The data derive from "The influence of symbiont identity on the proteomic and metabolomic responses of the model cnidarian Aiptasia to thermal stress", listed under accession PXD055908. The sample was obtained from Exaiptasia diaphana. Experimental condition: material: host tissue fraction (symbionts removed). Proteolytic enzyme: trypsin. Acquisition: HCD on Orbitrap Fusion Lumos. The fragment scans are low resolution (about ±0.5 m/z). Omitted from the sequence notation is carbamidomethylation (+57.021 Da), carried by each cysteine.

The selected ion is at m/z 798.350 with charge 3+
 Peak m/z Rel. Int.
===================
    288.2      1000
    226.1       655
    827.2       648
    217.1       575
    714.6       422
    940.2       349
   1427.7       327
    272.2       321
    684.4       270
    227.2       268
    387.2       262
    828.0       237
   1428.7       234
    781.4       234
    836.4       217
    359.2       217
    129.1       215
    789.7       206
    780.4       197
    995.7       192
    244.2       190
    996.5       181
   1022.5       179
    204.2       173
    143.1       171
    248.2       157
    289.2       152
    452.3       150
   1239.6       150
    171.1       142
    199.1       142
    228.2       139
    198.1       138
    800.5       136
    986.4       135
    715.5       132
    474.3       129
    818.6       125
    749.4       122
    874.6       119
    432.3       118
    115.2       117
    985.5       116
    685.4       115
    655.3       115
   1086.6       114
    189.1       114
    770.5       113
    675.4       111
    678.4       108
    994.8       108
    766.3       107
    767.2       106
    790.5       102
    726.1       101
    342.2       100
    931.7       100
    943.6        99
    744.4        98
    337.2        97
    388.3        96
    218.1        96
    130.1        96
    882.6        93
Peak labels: y2 = 204.2, y4 = 432.3, y6 = 684.4, y9 = 985.5, y10 = 1086.6, y13 = 1427.7, y13^2 = 714.6, y15^2 = 827.2, y17^2 = 940.2, b2 = 217.1, b3 = 288.2, b4 = 387.2, y1-H2O = 129.1, y7-H2O = 781.4, y16-H2O^2 = 882.6, b2-H2O = 199.1, a2 = 189.1, a4 = 359.2, b4 iso1 = 388.3, y6 iso1 = 685.4, y13 iso1 = 1428.7
Peptide call: SEAVQPEPQPDETGEDHDVEGK (very strong, 99%)
Mods: none; Formula: C98H149N27O43; Calculated monoisotopic mass: 2392.0303 Da; Cleavages seen: 11 of 21; Precursor neutral mass: 2392.028 Da; Cleavage: one end was not made by the enzyme; Order not shown by the fragments: S1-E2, P6-E7, P8-Q9, P10-E12, G14-D16, H17-D18, V19-E20, G21-K22